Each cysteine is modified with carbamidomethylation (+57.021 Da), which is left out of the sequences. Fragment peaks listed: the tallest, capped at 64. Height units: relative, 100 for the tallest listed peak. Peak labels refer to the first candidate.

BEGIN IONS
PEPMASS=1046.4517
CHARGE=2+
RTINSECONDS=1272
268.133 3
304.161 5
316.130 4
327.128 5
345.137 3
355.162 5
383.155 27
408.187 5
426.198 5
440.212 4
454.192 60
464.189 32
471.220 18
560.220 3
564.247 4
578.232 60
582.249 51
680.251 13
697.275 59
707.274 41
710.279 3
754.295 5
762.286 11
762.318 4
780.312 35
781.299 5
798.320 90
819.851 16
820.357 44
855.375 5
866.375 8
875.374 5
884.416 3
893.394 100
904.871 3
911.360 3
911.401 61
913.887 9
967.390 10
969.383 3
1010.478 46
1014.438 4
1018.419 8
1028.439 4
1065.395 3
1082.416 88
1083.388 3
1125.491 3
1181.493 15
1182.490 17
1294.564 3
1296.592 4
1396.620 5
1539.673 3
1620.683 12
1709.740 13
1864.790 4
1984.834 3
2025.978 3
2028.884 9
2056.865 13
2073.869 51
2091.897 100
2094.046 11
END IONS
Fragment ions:
| m/z | ion |
|---|---|
| 304.161 | y2 |
| 464.189 | y3 |
| 578.232 | y4 |
| 707.274 | y5 |
| 820.357 | y6 |
| 967.390 | y7 |
| 1082.416 | y8 |
| 1181.493 | y9 |
| 1294.564 | y10 |
| 819.851 | y13++ |
| 1709.740 | y14 |
| 855.375 | y14++ |
| 268.133 | b3 |
| 383.155 | b4 |
| 454.192 | b5 |
| 582.249 | b6 |
| 697.275 | b7 |
| 798.320 | b8 |
| 911.401 | b9 |
| 1010.478 | b10 |
| 1125.491 | b11 |
| 560.220 | y4-H2O |
| 1018.419 | y8-CH4SO |
| 1065.395 | y8-NH3 |
| 1620.683 | y13-H2O |
| 564.247 | b6-H2O |
| 680.251 | b7-NH3 |
| 780.312 | b8-H2O |
| 781.299 | b8-NH3 |
| 893.394 | b9-H2O |
| 355.162 | a4 |
| 426.198 | a5 |
| 2091.897 | precursor |
| 327.128 | int QDT-H2O |
| 345.137 | int QDT |
| 1182.490 | y9 isotope |
Top hit: LN[-17.0265]GDAQDTIVDM[+15.9949]LENCER
Certainty: fair

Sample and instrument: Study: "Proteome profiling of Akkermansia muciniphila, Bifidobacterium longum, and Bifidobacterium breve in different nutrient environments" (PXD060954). Sample from Akkermansia muciniphila ATCC BAA-835. Sample conditions: strain: ATCC BAA-835; treatment: monoculture; medium: BHI base medium; material: cell pellet; time: 24 h. The proteins were cleaved with trypsin. Analysis was carried out on timsTOF Pro.